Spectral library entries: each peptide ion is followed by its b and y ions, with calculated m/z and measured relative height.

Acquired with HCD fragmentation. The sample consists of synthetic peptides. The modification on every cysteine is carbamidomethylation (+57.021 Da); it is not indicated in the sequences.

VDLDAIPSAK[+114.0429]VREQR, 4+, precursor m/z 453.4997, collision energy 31
742.402[30] "y12^2"
684.889[20] "y11^2"
649.370[10] "y10^2"
592.828[999] "y9^2"
544.302[270] "y8^2"
514.251[80] "b5"
500.786[70] "y7^2"
465.267[20] "y6^2"
443.214[30] "b4"
395.555[230] "y9^3"
328.187[10] "b3"
303.178[70] "y2"
215.103[30] "b2"
175.119[20] "y1"

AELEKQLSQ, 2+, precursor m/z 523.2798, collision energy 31
899.483[100] "b8"
845.473[629] "y7"
812.451[210] "b7"
732.389[440] "y6"
699.367[240] "b6"
603.346[440] "y5"
571.309[70] "b5"
475.251[100] "y4"
443.214[70] "b4"
423.240[80] "y7^2"
347.193[230] "y3"
314.171[120] "b3"
234.108[539] "y2"
201.087[999] "b2"
147.076[609] "y1"

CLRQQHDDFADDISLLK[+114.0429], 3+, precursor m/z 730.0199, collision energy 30
1271.559[10] "b10"
1200.521[10] "b9"
1053.453[50] "b8"
964.452[70] "b16^2"
938.426[40] "b7"
917.494[10] "y7"
907.910[110] "b15^2"
851.368[450] "b14^2"
823.399[60] "b6"
807.852[280] "b13^2"
751.310[999] "b12^2"
693.796[210] "b11^2"
686.340[120] "b5"
636.283[130] "b10^2"
600.764[150] "b9^2"
574.356[40] "y4"
558.282[20] "b4"
527.230[220] "b8^2"
487.324[50] "y3"
469.717[100] "b7^2"
430.223[20] "b3"
412.203[50] "b6^2"
374.240[380] "y2"
261.156[789] "y1"

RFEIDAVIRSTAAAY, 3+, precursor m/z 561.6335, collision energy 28
852.457[10] "y8"
751.410[999] "b14^2"
732.367[20] "b6"
715.891[569] "b13^2"
680.373[140] "b12^2"
661.330[20] "b5"
644.854[20] "b11^2"
253.118[100] "y2"
182.081[410] "y1"

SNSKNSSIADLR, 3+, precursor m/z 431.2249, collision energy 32
875.458[70] "y8"
761.415[40] "y7"
705.316[70] "b7"
674.383[50] "y6"
618.284[30] "b6"
587.351[180] "y5"
531.252[30] "b5"
502.280[10] "y9^2"
474.267[440] "y4"
417.209[30] "b4"
403.230[160] "y3"
289.114[20] "b3"
288.203[999] "y2"
202.082[100] "b2"
175.119[110] "y1"

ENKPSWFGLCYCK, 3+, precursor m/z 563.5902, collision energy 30
1133.491[70] "y8"
1059.526[30] "b9"
947.411[380] "y7"
946.442[170] "b8"
889.420[50] "b7"
800.343[999] "y6"
743.321[250] "y5"
742.352[519] "b6"
659.291[10] "y10^2"
630.237[559] "y4"
556.273[270] "b5"
474.209[100] "y7^2"
473.725[30] "b8^2"
470.207[200] "y3"
469.241[30] "b4"
400.675[30] "y6^2"
372.188[100] "b3"
371.680[30] "b6^2"
315.622[60] "y4^2"
307.143[220] "y2"
147.113[60] "y1"

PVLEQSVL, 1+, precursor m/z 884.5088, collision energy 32
753.414[100] "b7"
688.388[20] "y6"
654.346[460] "b6"
575.304[40] "y5"
567.314[450] "b5"
446.261[90] "y4"
439.255[959] "b4"
318.202[30] "y3"
310.213[739] "b3"
231.170[30] "y2"
197.128[999] "b2"
132.102[30] "y1"

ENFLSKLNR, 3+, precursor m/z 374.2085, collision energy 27
730.457[50] "y6"
617.373[370] "y5"
530.341[130] "y4"
496.288[60] "y8^2"
439.266[280] "y7^2"
402.246[739] "y3"
365.732[430] "y6^2"
309.190[999] "y5^2"
289.162[180] "y2"
265.674[160] "y4^2"
244.093[30] "b2"
175.119[70] "y1"

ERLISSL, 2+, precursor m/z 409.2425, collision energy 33
686.383[500] "b6"
599.351[420] "b5"
512.319[430] "b4"
399.235[390] "b3"
306.166[40] "y3"
286.151[230] "b2"
219.134[490] "y2"
132.102[999] "y1"

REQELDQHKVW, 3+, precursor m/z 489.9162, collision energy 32
1036.481[70] "b8"
925.489[10] "y7"
899.422[280] "b7"
812.405[90] "y6"
771.363[729] "b6"
697.378[30] "y5"
656.336[160] "b5"
632.326[490] "b10^2"
591.799[20] "y9^2"
582.791[729] "b9^2"
569.319[160] "y4"
543.252[999] "b4"
527.769[40] "y8^2"
518.744[90] "b8^2"
463.248[50] "y7^2"
432.261[140] "y3"
414.210[370] "b3"
406.706[40] "y6^2"
349.193[40] "y5^2"
304.166[80] "y2"
286.151[140] "b2"
285.163[100] "y4^2"
272.130[50] "b4^2"
207.608[20] "b3^2"
205.097[380] "y1"

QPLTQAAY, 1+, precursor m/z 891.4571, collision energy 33
763.398[238] "y7"
710.383[500] "b7"
639.346[357] "b6"
568.309[262] "b5"
452.214[143] "y4"
440.250[714] "b4"
339.203[999] "b3"
253.118[119] "y2"
226.119[262] "b2"
182.081[214] "y1"

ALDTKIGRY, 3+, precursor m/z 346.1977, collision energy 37
852.457[50] "y7"
737.430[110] "y6"
636.383[260] "y5"
508.288[999] "y4"
426.732[10] "y7^2"
395.204[460] "y3"
369.219[30] "y6^2"
338.182[20] "y2"
318.695[60] "y5^2"
185.128[60] "b2"
182.081[30] "y1"